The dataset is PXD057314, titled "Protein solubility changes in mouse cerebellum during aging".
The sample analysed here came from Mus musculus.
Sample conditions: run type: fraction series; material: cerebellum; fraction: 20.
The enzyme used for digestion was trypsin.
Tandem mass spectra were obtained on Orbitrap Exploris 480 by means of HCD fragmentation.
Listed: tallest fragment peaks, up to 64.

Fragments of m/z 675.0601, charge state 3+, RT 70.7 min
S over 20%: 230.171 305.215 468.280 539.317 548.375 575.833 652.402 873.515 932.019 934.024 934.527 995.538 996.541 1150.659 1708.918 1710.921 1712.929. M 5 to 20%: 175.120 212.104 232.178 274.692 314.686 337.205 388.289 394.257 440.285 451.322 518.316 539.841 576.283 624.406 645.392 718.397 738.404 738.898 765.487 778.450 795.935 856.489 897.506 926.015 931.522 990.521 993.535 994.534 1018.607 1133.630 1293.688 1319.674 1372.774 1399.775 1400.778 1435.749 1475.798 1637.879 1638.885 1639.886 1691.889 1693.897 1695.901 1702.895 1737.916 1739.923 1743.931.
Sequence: (+304.21)-YAILNRDPNNPK(+304.21) (confidence 99%)
Calculated monoisotopic mass: 2022.1508 Da; Precursor error: +3.8 ppm; Intensity explained: 35%; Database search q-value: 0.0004; Protein: Inositol hexakisphosphate and diphosphoinositol-pentakisphosphate kinase 2 (Ppip5k2, Q6ZQB6); Protein positions: 157-168; Species: Mus musculus; Order taken from the database: N5-R6, P8-N10
Interpreted peaks:
y_2^2	274.692
intact tag	305.215
a_1	440.285
y_1	451.322
b_1	468.280
b_6^2	518.316
b_2	539.317
y_2	548.375
b_7^2	575.833
a_3	624.406
y_3-NH3	645.392
b_3	652.402
b_10^2	738.404
b_4	765.487
y_11^2	778.450
y_5-NH3	856.489
y_5	873.515
b_6-NH3	1018.607
b_7-NH3	1133.630
b_7	1150.659
b_10	1475.798